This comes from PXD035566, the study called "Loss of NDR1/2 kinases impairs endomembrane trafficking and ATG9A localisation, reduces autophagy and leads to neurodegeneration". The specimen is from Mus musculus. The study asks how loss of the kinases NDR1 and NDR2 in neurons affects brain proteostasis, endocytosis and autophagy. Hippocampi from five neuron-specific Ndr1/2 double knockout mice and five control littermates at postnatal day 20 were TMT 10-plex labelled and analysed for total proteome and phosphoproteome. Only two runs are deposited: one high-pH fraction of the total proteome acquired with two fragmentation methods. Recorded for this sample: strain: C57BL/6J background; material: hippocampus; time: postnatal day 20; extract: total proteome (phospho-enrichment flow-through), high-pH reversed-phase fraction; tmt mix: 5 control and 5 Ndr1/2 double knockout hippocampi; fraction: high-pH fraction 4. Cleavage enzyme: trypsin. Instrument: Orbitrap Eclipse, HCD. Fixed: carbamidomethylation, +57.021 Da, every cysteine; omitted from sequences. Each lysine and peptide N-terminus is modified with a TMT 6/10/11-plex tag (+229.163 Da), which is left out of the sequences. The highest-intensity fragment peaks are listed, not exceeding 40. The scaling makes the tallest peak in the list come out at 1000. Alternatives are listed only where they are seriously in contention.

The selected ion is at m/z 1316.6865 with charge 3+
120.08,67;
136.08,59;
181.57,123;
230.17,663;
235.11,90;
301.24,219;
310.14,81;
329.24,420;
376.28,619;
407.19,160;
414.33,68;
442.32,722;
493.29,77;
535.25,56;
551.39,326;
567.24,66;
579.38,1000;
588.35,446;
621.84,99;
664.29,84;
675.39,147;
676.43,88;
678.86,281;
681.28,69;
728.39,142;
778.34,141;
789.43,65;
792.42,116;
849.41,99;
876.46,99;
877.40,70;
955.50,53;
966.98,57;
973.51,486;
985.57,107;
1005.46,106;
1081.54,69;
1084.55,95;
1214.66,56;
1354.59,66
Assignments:
120.08 → Imm-F
136.08 → Imm-Y
230.17 → cleaved tag
235.11 → int(YA)
301.24 → a1
310.14 → int(PPD)
329.24 → b1
376.28 → y1
407.19 → int(PPPD)
414.33 → a2
442.32 → b2
493.29 → b7(2+)
535.25 → int(PPPDQ)
551.39 → a3
567.24 → int(PPDQE)
579.38 → b3
588.35 → y3
621.84 → b9(2+)
664.29 → int(PPPDQE)
675.39 → y4
676.43 → b4
678.86 → b10(2+)
681.28 → int(PPDQEN)
728.39 → b11(2+)
789.43 → y5
792.42 → b12(2+)
876.46 → y6
955.50 → y7-H2O
966.98 → b15(2+)
973.51 → y7
985.57 → b7
1084.55 → y8-NH3
1214.66 → y9
Best hit: VLHPPPDQENVQYADLDFEAILLQPSNSPDK
ID confidence: near certain
Elemental formula: C172[13C]8H277N41[15N]2O56
Theoretical neutral mass: 3947.0358 Da
Share of listed intensity explained: 91%
Backbone bonds with an ion: 17 of 30
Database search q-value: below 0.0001
Protein's organism: Mus musculus
Measured neutral mass: 3947.038 Da